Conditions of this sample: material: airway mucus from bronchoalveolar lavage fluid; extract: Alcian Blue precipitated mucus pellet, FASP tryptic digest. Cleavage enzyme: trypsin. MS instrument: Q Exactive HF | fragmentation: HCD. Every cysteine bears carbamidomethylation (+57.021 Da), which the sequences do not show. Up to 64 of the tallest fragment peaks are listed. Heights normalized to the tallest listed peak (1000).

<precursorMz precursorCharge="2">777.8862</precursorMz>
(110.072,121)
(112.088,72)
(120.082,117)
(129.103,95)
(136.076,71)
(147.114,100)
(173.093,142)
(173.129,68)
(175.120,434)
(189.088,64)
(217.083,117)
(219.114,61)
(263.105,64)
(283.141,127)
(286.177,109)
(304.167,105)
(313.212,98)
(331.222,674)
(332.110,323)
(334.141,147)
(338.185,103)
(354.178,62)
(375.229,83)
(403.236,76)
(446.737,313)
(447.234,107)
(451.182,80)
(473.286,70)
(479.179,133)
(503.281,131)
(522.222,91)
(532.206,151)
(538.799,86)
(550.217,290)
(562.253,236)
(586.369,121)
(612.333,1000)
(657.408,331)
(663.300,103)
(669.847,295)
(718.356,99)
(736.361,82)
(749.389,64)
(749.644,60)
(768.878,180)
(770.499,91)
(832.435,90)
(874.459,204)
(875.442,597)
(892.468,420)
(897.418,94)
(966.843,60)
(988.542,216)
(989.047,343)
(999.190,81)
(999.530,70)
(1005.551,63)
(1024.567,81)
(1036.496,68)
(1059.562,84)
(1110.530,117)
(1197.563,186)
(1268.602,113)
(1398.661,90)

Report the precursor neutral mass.
Take the m/z, subtract 1.00728, multiply what remains by 2, and you get 1553.758 Da.

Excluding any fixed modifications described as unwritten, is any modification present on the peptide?
No, nothing to report.

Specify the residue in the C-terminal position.
The residue is arginine (R).

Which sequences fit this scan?
SEDFALPSYVDRR (secure)

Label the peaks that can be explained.
112.088 immonium R-NH3
120.082 immonium F
136.076 immonium Y
175.120 y1
189.088 a2
217.083 b2
219.114 internal FA
263.105 internal DF
313.212 y2-H2O
331.222 y2
332.110 b3
334.141 internal DFA
446.737 y7^2+
451.182 a4
479.179 b4
503.281 y8^2+
522.222 a5
532.206 b5-H2O
538.799 y9^2+
550.217 b5
562.253 internal PSYVD
612.333 y10^2+
663.300 b6
669.847 y11^2+
718.356 internal PSYVDR
768.878 precursor-H2O^2+
874.459 y7-H2O
875.442 y7-NH3
892.468 y7
1005.551 y8
1059.562 y9-NH3

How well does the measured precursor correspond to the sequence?
Taking 777.8810 as the calculated m/z, the error equals +6.7 ppm.

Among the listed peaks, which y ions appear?
y1, y2, y7, y8, y9, y10 and y11.